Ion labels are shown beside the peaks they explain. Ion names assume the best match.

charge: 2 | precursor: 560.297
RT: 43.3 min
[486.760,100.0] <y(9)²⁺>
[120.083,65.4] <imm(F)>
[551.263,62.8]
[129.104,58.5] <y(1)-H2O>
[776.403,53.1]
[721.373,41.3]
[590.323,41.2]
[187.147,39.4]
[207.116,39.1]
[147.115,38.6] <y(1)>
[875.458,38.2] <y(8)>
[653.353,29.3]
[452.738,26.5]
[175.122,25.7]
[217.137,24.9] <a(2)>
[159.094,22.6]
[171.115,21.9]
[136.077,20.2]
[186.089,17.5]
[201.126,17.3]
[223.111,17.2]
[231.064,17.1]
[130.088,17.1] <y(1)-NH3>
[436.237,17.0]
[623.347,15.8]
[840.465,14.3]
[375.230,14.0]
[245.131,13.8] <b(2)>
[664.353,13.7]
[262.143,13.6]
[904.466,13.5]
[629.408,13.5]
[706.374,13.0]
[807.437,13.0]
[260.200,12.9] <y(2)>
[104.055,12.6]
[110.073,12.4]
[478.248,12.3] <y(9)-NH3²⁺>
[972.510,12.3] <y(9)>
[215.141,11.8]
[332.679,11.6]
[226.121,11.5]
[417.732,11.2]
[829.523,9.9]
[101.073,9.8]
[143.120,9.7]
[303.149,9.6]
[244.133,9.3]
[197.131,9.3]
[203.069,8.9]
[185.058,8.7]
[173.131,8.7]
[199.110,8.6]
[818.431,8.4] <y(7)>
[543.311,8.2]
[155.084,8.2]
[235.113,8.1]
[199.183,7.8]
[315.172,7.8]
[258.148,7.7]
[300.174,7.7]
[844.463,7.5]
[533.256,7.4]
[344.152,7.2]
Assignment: FPGSENDIIK
Estimated probability: 0.99
Mods: none
Chemical formula: C50H78N12O17
Calculated monoisotopic mass: 1118.5608 Da
Intensity explained: 32%
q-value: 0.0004

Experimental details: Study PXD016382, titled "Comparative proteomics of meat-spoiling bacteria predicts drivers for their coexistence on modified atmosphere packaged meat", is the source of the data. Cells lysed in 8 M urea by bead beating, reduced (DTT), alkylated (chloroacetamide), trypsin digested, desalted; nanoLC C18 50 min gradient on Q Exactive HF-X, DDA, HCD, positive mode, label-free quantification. Experimental condition: material: bacterial cells; medium: meat simulation medium; time: exponential growth phase. Protease for the digest: trypsin. Instrument = Q Exactive HF-X; fragmentation = HCD.